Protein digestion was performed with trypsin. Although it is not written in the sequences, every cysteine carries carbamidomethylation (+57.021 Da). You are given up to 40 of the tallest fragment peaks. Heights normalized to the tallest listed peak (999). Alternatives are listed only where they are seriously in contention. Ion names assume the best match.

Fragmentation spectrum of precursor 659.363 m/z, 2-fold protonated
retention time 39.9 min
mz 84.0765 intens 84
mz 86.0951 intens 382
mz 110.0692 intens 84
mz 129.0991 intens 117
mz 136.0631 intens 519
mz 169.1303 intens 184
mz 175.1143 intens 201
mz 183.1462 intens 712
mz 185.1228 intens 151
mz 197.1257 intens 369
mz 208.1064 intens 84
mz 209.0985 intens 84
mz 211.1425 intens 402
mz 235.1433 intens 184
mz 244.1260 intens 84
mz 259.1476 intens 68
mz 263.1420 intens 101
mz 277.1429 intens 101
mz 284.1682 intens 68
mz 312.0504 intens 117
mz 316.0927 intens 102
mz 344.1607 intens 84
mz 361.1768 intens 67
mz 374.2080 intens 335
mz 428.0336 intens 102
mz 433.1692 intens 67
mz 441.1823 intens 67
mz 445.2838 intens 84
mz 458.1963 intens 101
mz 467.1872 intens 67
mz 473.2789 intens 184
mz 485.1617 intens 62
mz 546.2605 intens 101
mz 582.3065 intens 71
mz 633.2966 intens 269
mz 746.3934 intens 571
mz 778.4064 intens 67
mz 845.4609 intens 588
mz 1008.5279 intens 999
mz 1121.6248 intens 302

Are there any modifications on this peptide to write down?
Nope.

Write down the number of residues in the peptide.
The peptide is 12 residues long.

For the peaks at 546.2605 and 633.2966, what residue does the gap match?
The gap amounts to 87.0361; the matching residue is serine (S) at residue mass 87.0320.

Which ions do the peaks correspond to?
175.1143,y1 +R
361.1768,y3 +GE
546.2605,y5 +AN
633.2966,y6 +S
746.3934,y7 +L
845.4609,y8 +V
1008.5279,y9 +Y
1121.6248,y10 +I
197.1257,b2 +VP
473.2789,b4 +IY
344.1607,y3-NH3
458.1963,y4-NH3
169.1303,a2
445.2838,a4
183.1462,PI-CO internal
211.1425,PI internal
235.1433,YV-CO internal
263.1420,YV internal
374.2080,PIY internal
86.0951,imm. L/I

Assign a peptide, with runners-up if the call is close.
VPIYVLSANGER 99%

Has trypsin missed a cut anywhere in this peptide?
Missed sites: 0.

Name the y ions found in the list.
y1, y3, y5, y6, y7, y8, y9 and y10.